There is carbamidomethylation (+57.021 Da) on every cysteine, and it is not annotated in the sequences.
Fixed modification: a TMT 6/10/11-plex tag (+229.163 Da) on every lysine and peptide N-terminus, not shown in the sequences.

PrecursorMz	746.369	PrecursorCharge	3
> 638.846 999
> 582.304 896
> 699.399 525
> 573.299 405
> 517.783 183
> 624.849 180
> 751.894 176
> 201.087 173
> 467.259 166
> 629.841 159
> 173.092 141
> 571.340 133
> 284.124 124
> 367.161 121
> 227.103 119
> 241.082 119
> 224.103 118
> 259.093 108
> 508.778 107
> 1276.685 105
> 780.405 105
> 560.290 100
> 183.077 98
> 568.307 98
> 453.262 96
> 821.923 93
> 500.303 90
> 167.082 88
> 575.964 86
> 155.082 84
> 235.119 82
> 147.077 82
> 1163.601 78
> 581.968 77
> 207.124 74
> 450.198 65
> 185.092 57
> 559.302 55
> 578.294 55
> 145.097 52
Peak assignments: 147.077 is y2 +AG; 500.303 is b3 +QAA; 571.340 is b4 +A; 699.399 is b5 +Q; 467.259 is b7^2 +PH; 517.783 is b8^2 +T; 1163.601 is b9 +E; 582.304 is b9^2; 1276.685 is b10 +I; 638.846 is b10^2; 751.894 is b12^2 +PE; 780.405 is b13^2 +G; 508.778 is b8-18^2; 573.299 is b9-18^2; 629.841 is b10-18^2; 821.923 is b14-18^2; 145.097 is internal TA-28; 155.082 is internal TA-18; 173.092 is internal TA; 183.077 is internal AE-18; 201.087 is internal AE; 207.124 is internal PH-28; 227.103 is internal PE; 235.119 is internal PH; 241.082 is internal EE-18; 259.093 is internal EE; 284.124 is internal PEG; 578.294 is internal PHTEI
Best hit: QAAAQPHTEIPEGTTAEEAG (99%)
Matched intensity: 83%
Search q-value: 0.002
Source protein: Microtubule-associated protein tau (MAPT, P10636)
Location: 88-107
Protein's organism: Homo sapiens
Termini: one end was not made by the enzyme
Residues the ladder does not order: Q1-A3, P6-H7, P11-E12, T14-E18, A19-G20

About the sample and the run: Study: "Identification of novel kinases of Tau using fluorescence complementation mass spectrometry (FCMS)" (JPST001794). Sample organism: Homo sapiens. The study looks for new protein kinases that phosphorylate Tau, using fluorescence complementation mass spectrometry (FCMS) with Tau and kinase fluorescent fragment libraries. Candidate kinases were then tested by in vitro phosphorylation of Tau, with LC-MS/MS used to map the phosphosites. Experimental condition: treatment: in vitro phosphorylation by ZAP70. Enzymatic digestion was performed using trypsin.